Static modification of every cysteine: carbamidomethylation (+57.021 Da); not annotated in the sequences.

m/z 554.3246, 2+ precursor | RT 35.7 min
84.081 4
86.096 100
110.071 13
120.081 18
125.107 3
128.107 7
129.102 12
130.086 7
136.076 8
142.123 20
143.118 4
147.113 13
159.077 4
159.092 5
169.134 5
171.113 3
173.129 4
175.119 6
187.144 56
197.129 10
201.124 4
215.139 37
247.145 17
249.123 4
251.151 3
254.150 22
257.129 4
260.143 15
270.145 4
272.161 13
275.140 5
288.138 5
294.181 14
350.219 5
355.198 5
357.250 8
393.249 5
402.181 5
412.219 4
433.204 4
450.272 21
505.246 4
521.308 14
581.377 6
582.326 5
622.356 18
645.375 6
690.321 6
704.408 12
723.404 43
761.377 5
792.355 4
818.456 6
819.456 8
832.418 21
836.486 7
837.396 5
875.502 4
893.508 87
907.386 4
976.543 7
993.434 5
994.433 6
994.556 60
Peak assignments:
imm(L/I): 86.096
y9: 893.508
y10: 994.556
a2: 187.144
y7: 723.404
b2: 215.139
b3-H2O: 254.150
y4: 450.272
y6: 622.356
imm(F): 120.081
int. VF: 247.145
y2: 294.181
y5: 521.308
y1: 147.113
b3: 272.161
y1-H2O: 129.102
b2-H2O: 197.129
y8-NH3: 819.456
y8: 836.486
y10-H2O: 976.543
y1-NH3: 130.086
y3: 393.249
imm(K-NH3): 84.081
y9-H2O: 875.502
int. GL-CO: 143.118
int. TG: 159.077
int. GL: 171.113
Call: ITGLTTAGVFK (prob. 99%)
Mods: none
Theoretical neutral mass: 1106.6336 Da
Explained intensity: 71%
Cleavages seen: 10 of 10
Order not fixed by the main ion series: none

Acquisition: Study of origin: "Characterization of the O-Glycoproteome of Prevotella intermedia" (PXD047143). Source species: Prevotella intermedia ATCC 25611 = DSM 20706. The sample: strain: ATCC 25611. Protease for the digest: trypsin. Spectrometer: Orbitrap Fusion Lumos.